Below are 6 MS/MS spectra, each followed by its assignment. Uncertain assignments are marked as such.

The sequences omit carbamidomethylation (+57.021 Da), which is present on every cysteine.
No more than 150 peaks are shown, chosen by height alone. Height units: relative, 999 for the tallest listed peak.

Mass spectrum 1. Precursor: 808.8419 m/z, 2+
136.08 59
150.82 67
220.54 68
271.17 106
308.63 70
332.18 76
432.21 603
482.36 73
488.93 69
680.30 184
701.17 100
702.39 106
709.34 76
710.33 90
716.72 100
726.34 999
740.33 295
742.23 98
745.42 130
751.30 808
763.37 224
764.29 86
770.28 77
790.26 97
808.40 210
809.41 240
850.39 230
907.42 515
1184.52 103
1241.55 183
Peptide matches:
  GGSSSGGGYGSGGGGS(fo)SSVK	10%
  GGSSSGGGYGSGGGGSS(fo)SVK	10%
  GGSSSGGGYGSGGGGSSS(fo)VK	10%
Labelled peaks (best match):
  136.08 Imm-Y
  763.37 y9
  850.39 y10
  907.42 y11
  1241.55 y15

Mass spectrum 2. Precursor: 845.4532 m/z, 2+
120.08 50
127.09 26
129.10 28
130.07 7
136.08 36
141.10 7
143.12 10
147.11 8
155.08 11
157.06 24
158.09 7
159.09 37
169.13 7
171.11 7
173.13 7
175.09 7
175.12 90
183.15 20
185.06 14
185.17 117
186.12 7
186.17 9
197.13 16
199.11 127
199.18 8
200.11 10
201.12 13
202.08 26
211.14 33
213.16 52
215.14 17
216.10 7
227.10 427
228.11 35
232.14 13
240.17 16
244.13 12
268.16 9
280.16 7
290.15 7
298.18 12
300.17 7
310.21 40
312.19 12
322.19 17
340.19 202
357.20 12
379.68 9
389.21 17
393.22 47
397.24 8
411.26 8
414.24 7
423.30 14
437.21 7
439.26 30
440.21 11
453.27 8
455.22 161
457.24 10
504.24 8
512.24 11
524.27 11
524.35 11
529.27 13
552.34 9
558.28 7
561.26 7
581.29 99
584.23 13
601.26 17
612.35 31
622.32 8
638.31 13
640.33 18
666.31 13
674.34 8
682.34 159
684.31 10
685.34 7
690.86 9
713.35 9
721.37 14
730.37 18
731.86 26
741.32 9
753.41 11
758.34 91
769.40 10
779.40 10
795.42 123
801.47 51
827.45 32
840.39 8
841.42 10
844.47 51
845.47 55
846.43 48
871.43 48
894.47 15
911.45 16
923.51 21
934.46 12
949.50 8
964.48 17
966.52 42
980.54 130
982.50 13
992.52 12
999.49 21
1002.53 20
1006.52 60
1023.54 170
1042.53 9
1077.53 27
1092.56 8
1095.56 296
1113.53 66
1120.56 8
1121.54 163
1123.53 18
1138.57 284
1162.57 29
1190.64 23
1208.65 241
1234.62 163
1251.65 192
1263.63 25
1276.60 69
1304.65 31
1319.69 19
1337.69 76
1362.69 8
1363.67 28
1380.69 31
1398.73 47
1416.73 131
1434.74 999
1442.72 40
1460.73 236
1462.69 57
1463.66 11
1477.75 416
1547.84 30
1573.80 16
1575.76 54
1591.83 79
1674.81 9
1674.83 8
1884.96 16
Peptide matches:
  VLPELNGKLT(fo)GM(ox)AFR	50%
  VLPELNGK(fo)LTGM(ox)AFR	35%
Labelled peaks (best match):
  120.08 Imm-F
  158.09 y1-NH3
  175.12 y1
  185.17 a2
  186.17 a2 isotope
  213.16 b2
  300.17 internal NGK
  310.21 b3
  322.19 y2
  340.19 internal LPE
  393.22 y3
  411.26 a4
  439.26 b4
  453.27 internal LPEL
  524.35 a5
  552.34 b5
  682.34 y12-NH3++
  730.37 y13-H2O++
  949.50 y8-H2O
  1006.52 y9-H2O
  1120.56 y10-H2O
  1121.54 y10-NH3
  1138.57 y10
  1234.62 y11-NH3
  1251.65 y11
  1362.69 y12-H2O
  1363.67 y12-NH3
  1380.69 y12
  1460.73 y13-NH3
  1477.75 y13
  1573.80 y14-NH3

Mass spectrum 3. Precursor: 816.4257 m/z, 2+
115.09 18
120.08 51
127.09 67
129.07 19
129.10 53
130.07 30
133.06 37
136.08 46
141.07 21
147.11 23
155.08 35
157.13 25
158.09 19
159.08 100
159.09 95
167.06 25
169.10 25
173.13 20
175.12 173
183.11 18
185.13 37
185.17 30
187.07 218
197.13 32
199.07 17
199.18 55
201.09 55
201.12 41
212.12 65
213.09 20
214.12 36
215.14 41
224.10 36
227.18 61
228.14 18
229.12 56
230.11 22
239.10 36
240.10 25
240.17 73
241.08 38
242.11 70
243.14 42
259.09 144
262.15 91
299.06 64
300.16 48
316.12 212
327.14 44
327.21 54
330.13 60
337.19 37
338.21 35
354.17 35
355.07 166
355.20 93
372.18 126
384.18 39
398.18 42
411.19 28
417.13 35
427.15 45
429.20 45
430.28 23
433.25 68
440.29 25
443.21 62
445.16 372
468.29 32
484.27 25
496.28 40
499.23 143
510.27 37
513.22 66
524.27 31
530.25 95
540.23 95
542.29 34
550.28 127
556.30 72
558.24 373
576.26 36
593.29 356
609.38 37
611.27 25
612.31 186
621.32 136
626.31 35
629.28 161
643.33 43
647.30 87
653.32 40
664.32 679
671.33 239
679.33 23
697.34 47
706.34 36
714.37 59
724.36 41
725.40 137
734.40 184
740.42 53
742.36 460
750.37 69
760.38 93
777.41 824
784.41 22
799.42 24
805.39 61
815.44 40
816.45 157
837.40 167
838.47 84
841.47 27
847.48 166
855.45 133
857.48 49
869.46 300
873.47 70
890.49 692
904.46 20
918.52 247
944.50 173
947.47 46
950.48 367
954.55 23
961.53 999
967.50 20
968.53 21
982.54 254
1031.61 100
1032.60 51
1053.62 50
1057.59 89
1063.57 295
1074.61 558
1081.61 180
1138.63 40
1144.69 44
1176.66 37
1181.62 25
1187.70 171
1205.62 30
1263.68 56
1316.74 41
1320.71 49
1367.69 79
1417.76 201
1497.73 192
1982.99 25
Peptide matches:
  DAEELLAILACK(carb)SR	90%
Molecular formula: C68H118N20O24S
Labelled peaks:
  157.13 internal LA-CO
  158.09 y1-NH3
  159.08 a2
  175.12 y1
  185.13 internal LA
  187.07 b2
  199.18 internal LL-CO
  201.09 internal AE
  215.14 internal EL-CO
  227.18 internal LL
  241.08 internal EE-H2O
  243.14 internal EL
  259.09 internal EE
  262.15 y2
  316.12 b3
  330.13 internal AEE
  354.17 internal EEL-H2O
  372.18 internal EEL
  427.15 b4-H2O
  433.25 y3
  443.21 internal AEEL
  445.16 b4
  530.25 a5
  540.23 b5-H2O
  558.24 b5
  576.26 y4-NH3
  593.29 y4
  647.30 y5-NH3
  653.32 b6-H2O
  664.32 y5
  671.33 b6
  714.37 a7
  724.36 b7-H2O
  742.36 b7
  760.38 y6-NH3
  777.41 y6
  855.45 b8
  873.47 y7-NH3
  890.49 y7
  944.50 y8-NH3
  961.53 y8
  968.53 b9
  1057.59 y9-NH3
  1074.61 y9
  1187.70 y10
  1316.74 y11

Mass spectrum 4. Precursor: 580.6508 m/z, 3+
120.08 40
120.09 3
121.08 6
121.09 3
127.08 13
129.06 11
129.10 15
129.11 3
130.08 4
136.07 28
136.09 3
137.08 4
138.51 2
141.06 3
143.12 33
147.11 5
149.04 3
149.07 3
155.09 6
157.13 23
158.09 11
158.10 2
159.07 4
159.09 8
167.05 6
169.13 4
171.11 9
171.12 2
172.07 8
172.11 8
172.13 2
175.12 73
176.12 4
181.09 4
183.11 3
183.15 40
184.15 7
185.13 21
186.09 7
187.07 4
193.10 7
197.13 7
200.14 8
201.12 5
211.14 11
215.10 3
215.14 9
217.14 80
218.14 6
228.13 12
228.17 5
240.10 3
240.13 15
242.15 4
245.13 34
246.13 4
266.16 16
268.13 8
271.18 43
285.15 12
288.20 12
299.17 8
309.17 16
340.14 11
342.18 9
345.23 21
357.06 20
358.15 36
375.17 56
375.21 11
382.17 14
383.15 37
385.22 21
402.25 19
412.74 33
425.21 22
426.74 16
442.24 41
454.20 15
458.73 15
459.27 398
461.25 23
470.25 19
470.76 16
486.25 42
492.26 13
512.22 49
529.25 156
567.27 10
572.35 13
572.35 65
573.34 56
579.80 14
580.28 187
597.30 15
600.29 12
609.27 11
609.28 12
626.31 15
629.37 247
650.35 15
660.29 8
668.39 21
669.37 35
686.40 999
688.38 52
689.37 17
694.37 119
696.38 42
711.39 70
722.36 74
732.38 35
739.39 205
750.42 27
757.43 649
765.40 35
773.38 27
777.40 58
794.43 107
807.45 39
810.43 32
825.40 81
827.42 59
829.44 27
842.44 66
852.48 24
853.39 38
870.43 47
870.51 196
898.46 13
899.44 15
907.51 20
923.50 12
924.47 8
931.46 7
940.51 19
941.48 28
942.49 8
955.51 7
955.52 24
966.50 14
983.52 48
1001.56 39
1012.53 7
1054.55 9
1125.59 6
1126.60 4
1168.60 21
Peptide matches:
  GYHK(carb)PIMLAGGIGNIR	90%
Molecular formula: C77H126N24O20S
Labelled peaks:
  136.07 Imm-Y
  137.08 Imm-Y isotope
  158.09 y1-NH3
  175.12 y1
  176.12 y1 isotope
  193.10 a2
  217.14 internal IM-CO
  242.15 internal LAG
  245.13 internal IM
  271.18 y2-NH3
  288.20 y2
  299.17 internal LAGG
  309.17 internal HK(carb)
  340.14 b3-H2O
  342.18 internal GIGN
  358.15 b3
  385.22 y3-NH3
  402.25 y3
  442.24 y4-NH3
  459.27 y4
  492.26 b8++
  512.22 b4-NH3
  529.25 b4
  572.35 y5
  609.28 b5-NH3
  626.31 b5
  629.37 y6
  669.37 y7-NH3
  686.40 y7
  711.39 a6
  722.36 b6-NH3
  739.39 b6
  757.43 y8
  842.44 a7
  853.39 b7-NH3
  870.43 b7
  870.51 y9
  955.52 a8
  966.50 b8-NH3
  983.52 b8
  1001.56 y10
  1054.55 b9
  1168.60 b11

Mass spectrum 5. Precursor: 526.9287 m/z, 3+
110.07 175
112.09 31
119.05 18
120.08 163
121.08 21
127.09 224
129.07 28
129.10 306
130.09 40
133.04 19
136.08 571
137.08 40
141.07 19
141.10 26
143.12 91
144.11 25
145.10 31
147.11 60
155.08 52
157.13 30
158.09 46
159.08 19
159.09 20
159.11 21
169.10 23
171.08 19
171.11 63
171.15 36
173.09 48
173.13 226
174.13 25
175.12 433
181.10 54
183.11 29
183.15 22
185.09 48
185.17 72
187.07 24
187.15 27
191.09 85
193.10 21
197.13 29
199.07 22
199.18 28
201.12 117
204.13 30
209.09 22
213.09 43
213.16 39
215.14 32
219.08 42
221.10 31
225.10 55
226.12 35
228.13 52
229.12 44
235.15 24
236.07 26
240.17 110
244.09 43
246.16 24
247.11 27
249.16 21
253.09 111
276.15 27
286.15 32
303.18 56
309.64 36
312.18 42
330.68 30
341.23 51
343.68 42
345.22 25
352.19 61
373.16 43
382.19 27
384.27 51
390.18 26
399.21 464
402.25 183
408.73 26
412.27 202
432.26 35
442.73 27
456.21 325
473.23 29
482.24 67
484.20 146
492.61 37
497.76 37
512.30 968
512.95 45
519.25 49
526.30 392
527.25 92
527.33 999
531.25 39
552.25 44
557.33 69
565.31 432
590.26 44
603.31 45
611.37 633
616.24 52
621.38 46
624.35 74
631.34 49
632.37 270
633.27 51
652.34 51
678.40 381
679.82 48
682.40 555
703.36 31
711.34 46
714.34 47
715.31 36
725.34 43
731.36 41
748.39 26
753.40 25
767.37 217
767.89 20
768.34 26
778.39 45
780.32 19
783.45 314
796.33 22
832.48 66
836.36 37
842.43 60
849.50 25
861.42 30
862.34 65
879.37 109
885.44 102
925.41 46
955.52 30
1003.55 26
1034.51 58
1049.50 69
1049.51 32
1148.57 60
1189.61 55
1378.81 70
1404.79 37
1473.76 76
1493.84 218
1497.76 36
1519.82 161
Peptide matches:
  M(ox)AK(carb)DAGYTAVISHR	80%
  (carb)-M(ox)AKDAGYTAVISHR	5%
Labelled peaks (best match):
  110.07 Imm-H
  112.09 Imm-R-NH3
  136.08 Imm-Y
  137.08 Imm-Y isotope
  155.08 b2-CH4SO
  158.09 y1-NH3
  175.12 y1
  191.09 a2
  219.08 b2
  244.09 internal DAG
  312.18 y2
  373.16 b3-NH3
  382.19 y3-NH3
  390.18 b3
  399.21 y3
  512.30 y4
  611.37 y5
  616.24 b6-NH3
  633.27 b6
  682.40 y6
  768.34 a7
  783.45 y7
  796.33 b7
  879.37 b8-H2O
  1189.61 y11

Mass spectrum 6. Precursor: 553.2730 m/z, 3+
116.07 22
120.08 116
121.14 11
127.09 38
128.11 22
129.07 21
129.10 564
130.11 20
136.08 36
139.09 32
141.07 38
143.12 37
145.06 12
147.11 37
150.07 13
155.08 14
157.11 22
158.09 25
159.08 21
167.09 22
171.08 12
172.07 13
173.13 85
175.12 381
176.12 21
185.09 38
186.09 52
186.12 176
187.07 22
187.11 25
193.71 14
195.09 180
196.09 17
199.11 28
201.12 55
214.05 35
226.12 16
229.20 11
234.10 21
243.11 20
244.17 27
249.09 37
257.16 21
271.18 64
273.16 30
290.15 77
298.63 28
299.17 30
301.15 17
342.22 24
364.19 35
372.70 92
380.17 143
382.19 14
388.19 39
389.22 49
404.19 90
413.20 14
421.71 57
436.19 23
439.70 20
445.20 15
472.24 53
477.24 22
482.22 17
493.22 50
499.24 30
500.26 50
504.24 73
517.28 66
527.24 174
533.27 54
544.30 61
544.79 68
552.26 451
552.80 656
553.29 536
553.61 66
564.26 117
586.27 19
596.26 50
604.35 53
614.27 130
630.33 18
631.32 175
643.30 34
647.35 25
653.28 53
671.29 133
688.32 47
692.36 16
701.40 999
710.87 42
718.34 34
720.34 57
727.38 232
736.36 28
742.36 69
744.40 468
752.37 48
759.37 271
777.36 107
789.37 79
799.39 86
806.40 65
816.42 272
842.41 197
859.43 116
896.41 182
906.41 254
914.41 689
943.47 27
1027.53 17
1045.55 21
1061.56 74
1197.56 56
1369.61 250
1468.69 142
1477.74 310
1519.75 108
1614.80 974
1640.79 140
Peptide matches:
  HGGGAFSGKDPSK(carb)VDR	90%
Molecular formula: C69H108N24O24
Labelled peaks:
  120.08 Imm-F
  157.11 y1-H2O
  158.09 y1-NH3
  167.09 a2
  172.07 internal GGG
  175.12 y1
  176.12 y1 isotope
  186.09 internal GGA
  195.09 b2
  196.09 b2 isotope
  234.10 b3-H2O
  243.11 internal GGGA
  273.16 internal SGK
  290.15 y2
  298.63 b7-H2O++
  301.15 internal GKD
  364.19 y6-NH3++
  372.70 y6++
  380.17 b5
  388.19 internal SGKD
  389.22 y3
  421.71 y7-NH3++
  499.24 a6
  527.24 b6
  586.27 a7
  596.26 b7-H2O
  614.27 b7
  630.33 y5-NH3
  631.32 y11-NH3++
  643.30 a8
  647.35 y5
  653.28 b8-H2O
  671.29 b8
  727.38 y6-NH3
  744.40 y6
  752.37 y15-NH3++
  799.39 b9
  842.41 y7-NH3
  859.43 y7
  896.41 b10-H2O
  914.41 b10
  1027.53 y9-NH3

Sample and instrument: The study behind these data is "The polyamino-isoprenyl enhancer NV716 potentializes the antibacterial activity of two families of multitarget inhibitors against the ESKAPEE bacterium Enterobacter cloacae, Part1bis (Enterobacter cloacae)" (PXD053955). The sample originates from Enterobacter cloacae. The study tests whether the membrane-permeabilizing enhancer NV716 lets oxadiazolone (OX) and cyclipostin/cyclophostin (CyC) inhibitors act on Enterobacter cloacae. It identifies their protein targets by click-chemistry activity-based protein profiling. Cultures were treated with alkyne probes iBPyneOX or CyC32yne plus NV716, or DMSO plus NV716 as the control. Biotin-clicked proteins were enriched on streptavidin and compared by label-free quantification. Proteolysis: trypsin. Acquisition instrument: Q Exactive Plus. Note that fragments of known charge are reported as if singly charged.